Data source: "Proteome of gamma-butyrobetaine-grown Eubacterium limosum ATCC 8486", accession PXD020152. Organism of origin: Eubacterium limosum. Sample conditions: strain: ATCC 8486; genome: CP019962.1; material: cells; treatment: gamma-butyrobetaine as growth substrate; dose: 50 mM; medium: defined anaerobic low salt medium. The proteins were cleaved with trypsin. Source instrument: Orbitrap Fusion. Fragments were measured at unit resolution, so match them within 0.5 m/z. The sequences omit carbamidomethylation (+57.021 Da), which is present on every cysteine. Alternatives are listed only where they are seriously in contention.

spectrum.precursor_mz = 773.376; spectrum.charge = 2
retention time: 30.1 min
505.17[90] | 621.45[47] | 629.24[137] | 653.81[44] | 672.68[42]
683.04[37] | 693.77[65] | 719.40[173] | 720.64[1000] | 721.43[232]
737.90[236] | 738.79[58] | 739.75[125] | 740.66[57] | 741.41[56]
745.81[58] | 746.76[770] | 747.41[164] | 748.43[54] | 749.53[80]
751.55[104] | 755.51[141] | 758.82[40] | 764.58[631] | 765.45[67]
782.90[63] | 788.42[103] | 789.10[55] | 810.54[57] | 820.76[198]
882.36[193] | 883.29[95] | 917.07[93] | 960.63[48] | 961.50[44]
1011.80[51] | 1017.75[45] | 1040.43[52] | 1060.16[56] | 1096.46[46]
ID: QSFSTLYTLDNEK
ID confidence: fairly confident
Modified residues: none; Chemical formula: C68H104N16O25; Calculated monoisotopic mass: 1544.7359 Da; Bonds covered: 4 of 12
Labelled peaks: 505.17 [y4], 719.40 [y6 +TL], 882.36 [y7 +Y], 1096.46 [y9 +TL], 764.58 [precursor-H2O^2+], 883.29 [y7 iso1]